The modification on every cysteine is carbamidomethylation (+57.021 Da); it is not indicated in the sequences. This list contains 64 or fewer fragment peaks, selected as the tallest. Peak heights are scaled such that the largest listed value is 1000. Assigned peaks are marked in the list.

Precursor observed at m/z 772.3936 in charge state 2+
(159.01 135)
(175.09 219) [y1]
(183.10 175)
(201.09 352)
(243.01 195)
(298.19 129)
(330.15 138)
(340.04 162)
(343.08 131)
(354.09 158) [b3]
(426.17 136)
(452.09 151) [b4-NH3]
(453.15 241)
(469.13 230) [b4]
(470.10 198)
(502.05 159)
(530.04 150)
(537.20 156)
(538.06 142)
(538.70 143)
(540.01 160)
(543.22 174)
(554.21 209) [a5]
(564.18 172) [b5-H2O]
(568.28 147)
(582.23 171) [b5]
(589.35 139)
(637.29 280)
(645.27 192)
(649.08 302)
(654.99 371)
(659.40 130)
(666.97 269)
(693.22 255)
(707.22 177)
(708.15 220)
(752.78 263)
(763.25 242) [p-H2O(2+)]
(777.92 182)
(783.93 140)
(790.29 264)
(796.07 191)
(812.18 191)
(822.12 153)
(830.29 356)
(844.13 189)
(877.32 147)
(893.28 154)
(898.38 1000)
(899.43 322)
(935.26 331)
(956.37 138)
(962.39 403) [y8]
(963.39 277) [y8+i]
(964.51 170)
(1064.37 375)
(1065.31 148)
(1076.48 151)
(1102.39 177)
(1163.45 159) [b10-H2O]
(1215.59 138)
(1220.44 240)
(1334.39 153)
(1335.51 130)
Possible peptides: {"(pyro)-QKNDLPLM(ox)ELTSR": "95%"}
Error: +0.9 ppm
Share of listed intensity explained: 18%
Cleavages seen: 4 of 12
Source protein: Phage Tail Collar (Tery_1091, Q116W7)
Stretches of unproven order: Q1-N3, P6-S12

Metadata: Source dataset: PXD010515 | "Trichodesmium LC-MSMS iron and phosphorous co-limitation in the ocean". The material is from Trichodesmium erythraeum IMS101. The sample: strain: IMS101. The sample was digested using trypsin. Acquisition was done on Orbitrap Fusion. MS2 resolution: low (0.5 m/z tolerance).